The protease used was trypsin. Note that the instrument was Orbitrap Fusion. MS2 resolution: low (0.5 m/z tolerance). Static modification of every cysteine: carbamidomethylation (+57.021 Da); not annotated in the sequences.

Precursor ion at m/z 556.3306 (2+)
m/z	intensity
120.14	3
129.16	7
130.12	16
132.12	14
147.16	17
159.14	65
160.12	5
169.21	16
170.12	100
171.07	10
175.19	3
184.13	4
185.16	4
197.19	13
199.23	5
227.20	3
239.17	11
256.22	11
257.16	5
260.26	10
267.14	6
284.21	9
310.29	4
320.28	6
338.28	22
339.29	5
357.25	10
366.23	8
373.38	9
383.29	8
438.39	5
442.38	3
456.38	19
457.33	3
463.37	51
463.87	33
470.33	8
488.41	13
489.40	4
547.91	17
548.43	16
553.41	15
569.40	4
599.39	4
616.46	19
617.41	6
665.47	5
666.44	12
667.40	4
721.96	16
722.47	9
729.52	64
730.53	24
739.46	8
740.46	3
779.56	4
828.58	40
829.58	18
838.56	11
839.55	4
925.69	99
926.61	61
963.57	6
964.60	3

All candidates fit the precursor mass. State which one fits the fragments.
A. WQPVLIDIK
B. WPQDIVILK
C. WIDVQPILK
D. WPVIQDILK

D; WPVIQDILK. Per candidate, the matched b and y ions number 5 for A, 8 for B, 7 for C and 12 for D.

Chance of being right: 99%
Identified fragments: {"y8": 925.69, "y6": 729.52, "y8 13C": 926.61, "y8²⁺": 463.37, "y7": 828.58, "y6 13C": 730.53, "y5": 616.46, "y7 13C": 829.58, "y1": 147.16, "y1-NH3": 130.12, "y4": 488.41, "a2": 256.22, "y2": 260.26, "b2": 284.21, "y3": 373.38, "b6-NH3": 722.47, "b6": 739.46, "b3": 383.29, "y4-H2O": 470.33, "b3-NH3": 366.23, "y1-H2O": 129.16, "b2-NH3": 267.14, "y5 13C": 617.41, "y5-NH3": 599.39, "y4 13C": 489.40, "b6 13C": 740.46}